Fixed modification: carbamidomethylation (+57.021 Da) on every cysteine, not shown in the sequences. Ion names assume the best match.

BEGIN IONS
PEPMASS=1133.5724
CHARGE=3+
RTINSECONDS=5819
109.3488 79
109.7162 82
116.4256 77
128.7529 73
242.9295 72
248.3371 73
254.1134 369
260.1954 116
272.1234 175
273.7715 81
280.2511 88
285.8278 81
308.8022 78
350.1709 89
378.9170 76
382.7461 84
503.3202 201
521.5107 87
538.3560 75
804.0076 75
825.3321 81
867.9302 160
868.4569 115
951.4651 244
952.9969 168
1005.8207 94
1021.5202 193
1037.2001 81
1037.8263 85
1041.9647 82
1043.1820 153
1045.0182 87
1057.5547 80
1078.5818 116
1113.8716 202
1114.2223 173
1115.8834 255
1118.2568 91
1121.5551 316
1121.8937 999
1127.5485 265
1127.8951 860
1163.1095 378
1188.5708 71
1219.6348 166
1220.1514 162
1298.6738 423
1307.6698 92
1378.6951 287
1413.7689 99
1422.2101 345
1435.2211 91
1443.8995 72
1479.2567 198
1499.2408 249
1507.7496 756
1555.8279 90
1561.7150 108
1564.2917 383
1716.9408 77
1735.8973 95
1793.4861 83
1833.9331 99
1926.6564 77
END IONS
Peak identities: 254.1134 [b2-H2O]; 260.1954 [y2]; 272.1234 [b2]; 503.3202 [y5]; 867.9302 [y16++]; 868.4569 [b17++]; 951.4651 [y9]; 952.9969 [y18++]; 1021.5202 [y19++]; 1127.5485 [prec-H2O+++]; 1127.8951 [prec-NH3+++]; 1163.1095 [y22++]; 1219.6348 [y23++]; 1298.6738 [y25++]; 1307.6698 [y12]; 1378.6951 [y26++]; 1422.2101 [y27++]; 1479.2567 [y28++]; 1499.2408 [y29-NH3++]; 1507.7496 [y29++]; 1561.7150 [b30-NH3++]; 1564.2917 [y30++]; 1735.8973 [b17]; 1833.9331 [y17]
Candidates, best first:
1) (+42.01)-QTIGNSCGTIGLIHAVANNQDKLGFEDGSVLK (0.99)
Mods: acetylation on the N-terminus
Molecular formula: C145H236N42O50S
Monoisotopic mass: 3397.6936 Da
Intensity explained: 56%
Protein match: Ubiquitin carboxyl-terminal hydrolase isozyme L1 (UCHL1, P09936)
Protein positions: 84-115
Species: Homo sapiens
Precursor neutral mass: 3397.695 Da
Stretches of unproven order: Q1-T2, G8-T9, G11-I13, N18-Q20, D21-L23, G24-D27, G28-V30, L31-K32

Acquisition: The sample was obtained from Homo sapiens. Protein cleavage by trypsin. MS2 fragmentation method: HCD.